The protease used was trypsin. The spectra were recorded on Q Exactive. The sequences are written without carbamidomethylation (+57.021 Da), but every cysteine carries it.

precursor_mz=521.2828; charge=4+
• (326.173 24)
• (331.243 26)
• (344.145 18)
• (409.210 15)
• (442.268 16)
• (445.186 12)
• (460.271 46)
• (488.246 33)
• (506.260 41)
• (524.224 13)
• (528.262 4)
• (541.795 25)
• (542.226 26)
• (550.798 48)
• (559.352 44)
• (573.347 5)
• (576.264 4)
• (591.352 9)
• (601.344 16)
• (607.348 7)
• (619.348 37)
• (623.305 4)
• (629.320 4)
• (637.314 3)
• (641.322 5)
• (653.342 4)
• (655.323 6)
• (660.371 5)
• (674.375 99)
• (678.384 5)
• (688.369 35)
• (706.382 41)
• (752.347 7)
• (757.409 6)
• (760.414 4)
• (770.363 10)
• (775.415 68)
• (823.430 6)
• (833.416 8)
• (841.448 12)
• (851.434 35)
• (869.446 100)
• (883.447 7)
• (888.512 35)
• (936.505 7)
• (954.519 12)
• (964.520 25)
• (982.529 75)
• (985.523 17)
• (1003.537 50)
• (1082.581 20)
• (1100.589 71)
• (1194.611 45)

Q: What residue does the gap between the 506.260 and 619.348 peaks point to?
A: The spacing comes out at 113.088. That corresponds to leucine or isoleucine (L/I), residue mass 113.084.

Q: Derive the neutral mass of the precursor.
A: The m/z less the proton mass (1.00728), all multiplied by 4, is 2081.102 Da.

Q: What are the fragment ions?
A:
326.173 int LPD
344.145 int DVE
442.268 y4-H2O
506.260 b4
541.795 y10-H2O²⁺
550.798 y10²⁺
559.352 y5
591.352 a5
601.344 b5-H2O
619.348 b5
674.375 y6
678.384 a6
688.369 b6-H2O
706.382 b6
757.409 y7-H2O
841.448 a7
851.434 b7-H2O
869.446 b7
888.512 y8
964.520 b8-H2O
982.529 b8
985.523 y9-H2O
1003.537 y9
1082.581 y10-H2O
1100.589 y10
1194.611 b10

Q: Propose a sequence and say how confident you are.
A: KFETLSYLPDLTDVELAK - 0.99